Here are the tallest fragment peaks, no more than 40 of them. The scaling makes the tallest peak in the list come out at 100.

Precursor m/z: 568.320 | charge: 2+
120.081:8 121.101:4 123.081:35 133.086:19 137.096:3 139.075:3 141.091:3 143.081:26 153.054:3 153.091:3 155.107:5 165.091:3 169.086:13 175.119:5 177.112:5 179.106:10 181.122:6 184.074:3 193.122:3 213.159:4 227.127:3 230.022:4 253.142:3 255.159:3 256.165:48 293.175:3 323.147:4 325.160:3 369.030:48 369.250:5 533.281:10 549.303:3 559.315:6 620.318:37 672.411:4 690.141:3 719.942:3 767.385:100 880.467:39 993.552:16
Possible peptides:
1. [Carbamyl]-VLIFSQMVR, 99%
PTMs: carbamylation on the N-terminus | Formula: C51H86N14O13S | Theoretical neutral mass: 1134.6220 Da | Share of listed intensity explained: 59% | Stretches of unproven order: Q6-V8
Explained peaks: {"767.385": "y6", "256.165": "b2", "880.467": "y7", "620.318": "y5", "143.081": "b1", "993.552": "y8", "533.281": "y4", "120.081": "imm. F", "559.315": "parent-H2O^2+", "175.119": "y1", "369.250": "b3"}

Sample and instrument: Source organism: Homo sapiens. Experimental condition: run type: fraction series; strain: HEK293; material: cells; fraction: 08. The digestion used trypsin. Acquired with HCD fragmentation.